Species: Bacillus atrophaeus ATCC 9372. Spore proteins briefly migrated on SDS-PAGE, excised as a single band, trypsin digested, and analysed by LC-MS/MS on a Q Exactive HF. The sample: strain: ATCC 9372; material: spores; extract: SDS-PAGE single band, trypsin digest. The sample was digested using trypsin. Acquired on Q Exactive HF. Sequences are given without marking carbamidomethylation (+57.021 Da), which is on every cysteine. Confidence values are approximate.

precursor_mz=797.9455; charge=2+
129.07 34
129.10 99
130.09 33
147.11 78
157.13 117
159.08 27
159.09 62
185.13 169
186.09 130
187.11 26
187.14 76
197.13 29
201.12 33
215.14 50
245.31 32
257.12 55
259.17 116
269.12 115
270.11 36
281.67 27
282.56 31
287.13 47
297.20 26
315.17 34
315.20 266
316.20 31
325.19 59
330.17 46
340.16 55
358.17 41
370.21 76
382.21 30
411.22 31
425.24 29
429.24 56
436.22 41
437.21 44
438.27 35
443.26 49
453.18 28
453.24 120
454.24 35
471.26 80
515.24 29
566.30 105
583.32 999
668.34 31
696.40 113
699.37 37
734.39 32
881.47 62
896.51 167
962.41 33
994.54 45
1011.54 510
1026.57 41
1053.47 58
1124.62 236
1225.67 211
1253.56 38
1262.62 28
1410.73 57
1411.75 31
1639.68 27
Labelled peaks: {"147.11": "y1", "315.20": "y3", "429.24": "y4", "583.32": "y6", "696.40": "y7", "896.51": "y9", "1011.54": "y10", "1124.62": "y11", "1225.67": "y12", "185.13": "b2", "370.21": "b4", "471.26": "b5", "699.37": "b7", "129.10": "y1-H2O", "130.09": "y1-NH3", "201.12": "y2-NH3", "453.24": "b5-H2O", "881.47": "b9-H2O", "994.54": "b10-H2O", "157.13": "a2", "129.07": "int AG", "186.09": "int GQ", "187.14": "int TI-CO", "197.13": "int TI-H2O", "215.14": "int TI", "257.12": "int AGQ", "269.12": "int PGN", "287.13": "int GQT", "330.17": "int TID", "340.16": "int GNPA", "358.17": "int AGQT", "382.21": "int LPGN", "437.21": "int PGNPA"}
Suggested sequence: LAGQTIDVTLPGNPAK - confident
Modifications: none | Chemical formula: C70H119N19O23 | Error: +2.4 ppm | Share of listed intensity explained: 77% | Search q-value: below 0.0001 | Organism: Bacillus atrophaeus | Neutral mass: 1593.876 Da | Order not fixed by the main ion series: L1-A2, G3-Q4, V8-T9, P11-G12, P14-A15